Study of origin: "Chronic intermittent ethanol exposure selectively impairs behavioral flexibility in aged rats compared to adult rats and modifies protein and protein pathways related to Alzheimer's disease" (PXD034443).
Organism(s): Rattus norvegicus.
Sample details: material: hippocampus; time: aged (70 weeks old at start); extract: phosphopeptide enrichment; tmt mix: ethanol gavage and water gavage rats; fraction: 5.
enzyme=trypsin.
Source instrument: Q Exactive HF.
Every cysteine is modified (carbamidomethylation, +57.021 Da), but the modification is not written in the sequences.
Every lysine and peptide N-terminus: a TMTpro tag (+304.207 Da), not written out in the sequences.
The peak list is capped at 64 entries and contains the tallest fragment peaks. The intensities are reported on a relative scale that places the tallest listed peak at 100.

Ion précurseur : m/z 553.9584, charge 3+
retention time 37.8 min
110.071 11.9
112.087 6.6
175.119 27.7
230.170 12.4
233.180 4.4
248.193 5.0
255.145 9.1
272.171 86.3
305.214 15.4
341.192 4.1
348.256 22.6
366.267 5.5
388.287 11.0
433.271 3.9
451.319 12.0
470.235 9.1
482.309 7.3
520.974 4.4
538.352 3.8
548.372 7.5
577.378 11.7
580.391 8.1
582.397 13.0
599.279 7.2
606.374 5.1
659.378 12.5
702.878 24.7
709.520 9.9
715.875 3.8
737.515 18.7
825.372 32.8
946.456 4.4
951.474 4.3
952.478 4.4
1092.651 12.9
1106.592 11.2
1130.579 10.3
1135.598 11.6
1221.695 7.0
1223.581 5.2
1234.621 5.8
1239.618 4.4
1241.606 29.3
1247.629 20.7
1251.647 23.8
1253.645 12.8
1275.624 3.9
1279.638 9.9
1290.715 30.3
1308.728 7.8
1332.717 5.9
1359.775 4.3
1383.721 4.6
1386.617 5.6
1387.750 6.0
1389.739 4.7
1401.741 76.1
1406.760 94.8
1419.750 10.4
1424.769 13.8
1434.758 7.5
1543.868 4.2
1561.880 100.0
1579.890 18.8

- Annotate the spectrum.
  175.119 [y1], 272.171 [y2], 737.515 [b1], 482.309 [b3++], 1092.651 [b4], 1221.695 [b5], 255.145 [y2-NH3], 341.192 [y3-H3PO4], 470.235 [y4-H3PO4], 599.279 [y5-H3PO4], 825.372 [y7-H3PO4], 1290.715 [b6-H3PO4], 709.520 [a1], 112.087 [R-NH3 immonium], 305.214 [whole tag]

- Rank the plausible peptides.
  KPEEES[Phospho]PR (very high)

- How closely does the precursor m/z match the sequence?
  The computed m/z is 553.9581; the error is therefore +0.5 ppm.

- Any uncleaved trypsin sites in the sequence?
  Count: 0.

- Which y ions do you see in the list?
  y1 and y2.